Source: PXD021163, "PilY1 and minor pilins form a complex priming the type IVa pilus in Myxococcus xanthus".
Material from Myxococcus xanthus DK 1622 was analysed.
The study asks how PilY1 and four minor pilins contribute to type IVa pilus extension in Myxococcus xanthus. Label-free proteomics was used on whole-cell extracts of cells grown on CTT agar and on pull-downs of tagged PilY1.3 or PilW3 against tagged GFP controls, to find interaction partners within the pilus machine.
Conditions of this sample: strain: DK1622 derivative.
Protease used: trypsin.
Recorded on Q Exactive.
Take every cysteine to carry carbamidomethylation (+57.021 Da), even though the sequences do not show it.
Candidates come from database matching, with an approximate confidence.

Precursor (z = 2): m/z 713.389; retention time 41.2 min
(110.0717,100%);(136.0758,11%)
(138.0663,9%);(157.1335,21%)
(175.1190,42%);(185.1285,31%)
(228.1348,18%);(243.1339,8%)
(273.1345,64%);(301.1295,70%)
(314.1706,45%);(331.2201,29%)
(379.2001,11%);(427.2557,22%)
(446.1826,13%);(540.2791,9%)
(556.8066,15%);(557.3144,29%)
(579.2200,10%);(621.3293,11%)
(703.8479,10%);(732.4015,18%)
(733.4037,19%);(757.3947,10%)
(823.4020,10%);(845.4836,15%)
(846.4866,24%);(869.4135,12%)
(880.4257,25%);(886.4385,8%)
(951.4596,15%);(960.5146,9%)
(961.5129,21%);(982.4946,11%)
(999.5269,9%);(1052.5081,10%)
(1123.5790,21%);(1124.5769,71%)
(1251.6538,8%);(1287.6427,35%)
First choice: ALEIIEAEPERR
Est. probability: 0.99
Formula: C61H104N18O21 | Calculated monoisotopic mass: 1424.7623 Da | Backbone bonds with an ion: 8 of 11 | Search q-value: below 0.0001 | Source protein: Aminotransferase, class II (MXAN_3748, Q1D5Z3) | Protein positions: 285-296 | Protein's organism: Myxococcus xanthus | Observed mass: 1424.763 Da | Order not shown by the fragments: A1-L2, A7-E8, P9-E10
Peaks accounted for: 157.13 a2, 175.12 y1, 185.13 b2, 314.17 b3, 331.22 y2, 379.20 y6^2, 427.26 b4, 556.81 y9^2, 557.31 y4, 621.33 y10^2, 757.39 y6, 869.41 y7-NH3, 886.44 y7, 982.49 y8-NH3, 999.53 y8, 1251.65 b11
Likely also present: HYYDIGVAVSGSR (2+, m/z 712.35): 301.13 b2, 579.22 b4, 732.40 y8, 845.48 y9, 960.51 y10, 1123.58 y11